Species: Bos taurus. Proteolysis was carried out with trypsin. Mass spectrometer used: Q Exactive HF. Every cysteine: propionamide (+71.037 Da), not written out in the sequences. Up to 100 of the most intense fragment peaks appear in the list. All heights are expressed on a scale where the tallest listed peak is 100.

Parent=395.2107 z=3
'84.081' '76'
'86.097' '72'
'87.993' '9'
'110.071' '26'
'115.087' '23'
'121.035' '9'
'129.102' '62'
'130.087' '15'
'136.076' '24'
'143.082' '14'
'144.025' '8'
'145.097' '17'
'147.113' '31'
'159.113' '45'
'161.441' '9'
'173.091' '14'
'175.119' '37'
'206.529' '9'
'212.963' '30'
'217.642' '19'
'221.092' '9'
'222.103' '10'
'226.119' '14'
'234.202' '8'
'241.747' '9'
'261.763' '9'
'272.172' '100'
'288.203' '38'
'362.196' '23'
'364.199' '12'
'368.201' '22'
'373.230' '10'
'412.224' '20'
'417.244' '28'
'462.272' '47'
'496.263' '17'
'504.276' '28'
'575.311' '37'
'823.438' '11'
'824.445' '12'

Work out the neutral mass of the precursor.
It is 1182.610 Da, since (m/z − 1.00728) × 3 gives that value.

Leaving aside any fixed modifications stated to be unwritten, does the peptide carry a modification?
Yes. Modification list: oxidation on M5.

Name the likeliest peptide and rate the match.
KGYIM[Oxidation]ASELR, secure, 99%

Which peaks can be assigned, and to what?
y1+	175.12
y2+	288.20
y3+	417.24
y4+	504.28
y5+	575.31
b4+	462.27
immonium K-NH3	84.08
immonium L/I	86.10
immonium Y	136.08

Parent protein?
Calmodulin-like protein 4 (CALML4, Q3T0E8), residues 98 to 107.

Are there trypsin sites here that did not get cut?
1 skipped, after K1.

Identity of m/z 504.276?
The ion y4+ accounts for m/z 504.276: the last 4 residues (SELR), charge 1+.

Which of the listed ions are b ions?
b4.